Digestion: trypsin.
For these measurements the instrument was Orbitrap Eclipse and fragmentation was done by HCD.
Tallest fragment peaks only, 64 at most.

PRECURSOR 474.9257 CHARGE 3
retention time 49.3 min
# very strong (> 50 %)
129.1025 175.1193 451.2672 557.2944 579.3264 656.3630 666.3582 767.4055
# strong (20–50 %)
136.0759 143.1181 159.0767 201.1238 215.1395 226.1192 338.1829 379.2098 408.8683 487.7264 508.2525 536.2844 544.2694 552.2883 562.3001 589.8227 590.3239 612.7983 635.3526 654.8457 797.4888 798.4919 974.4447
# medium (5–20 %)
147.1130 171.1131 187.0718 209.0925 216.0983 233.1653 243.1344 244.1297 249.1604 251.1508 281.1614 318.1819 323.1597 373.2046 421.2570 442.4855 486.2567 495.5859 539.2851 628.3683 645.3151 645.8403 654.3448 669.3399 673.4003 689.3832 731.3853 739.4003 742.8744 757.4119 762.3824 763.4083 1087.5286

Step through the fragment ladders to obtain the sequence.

The uncharged mass of the precursor at m/z 474.9257 (3+) is 1421.755 Da.

y series, C-terminal residue first, counted from water plus a proton (19.018):
y1 175.1193: +156.1015 = R
y2 338.1829: +163.0636 = Y
y3 451.2672: +113.0843 = L/I
y4 579.3264: +128.0592 = Q
y5 666.3582: +87.0318 = S
y6 767.4055: +101.0473 = T
What is left from the last y ion to MH+: 655.36 = an unread stretch

The b-ion series, read from the N-terminus, with a start of 1.007 (one proton):
b2 244.1297: +243.1224 = a mass that would fit D + K, or R + S
b4 486.2567: +242.1270 = a mass that would fit E + L/I, or K + N
b5 557.2944: +71.0377 = A
b6 656.3630: +99.0686 = V
b7 757.4119: +101.0489 = T

Combined: {243.1224}{242.1270}AVTSQLYR. These steps give only the mass of each gap. L stands for leucine or isoleucine, which have the same mass.

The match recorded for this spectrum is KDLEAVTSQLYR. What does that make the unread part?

KD weighs 243.122, for the gap of 243.1224.
LE weighs 242.127, for the gap of 242.1270.
The whole peptide comes to 1421.751 Da, against 1421.755 measured.

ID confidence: 99%
Assigned peaks:
ion	m/z
Y immonium	136.0759
AV-CO internal	143.1181
AV internal	171.1131
y1+	175.1193
VT internal	201.1238
LE-CO internal	215.1395
SQ internal	216.0983
b2-H2O+	226.1192
LE internal	243.1344
b2+	244.1297
y2+	338.1829
b7++	379.2098
y3+	451.2672
b4+	486.2567
b5-H2O+	539.2851
b5+	557.2944
y4-NH3+	562.3001
y4+	579.3264
y10++	590.3239
a6+	628.3683
b6+	656.3630
y5+	666.3582
b7-H2O+	739.4003
b7+	757.4119
y6+	767.4055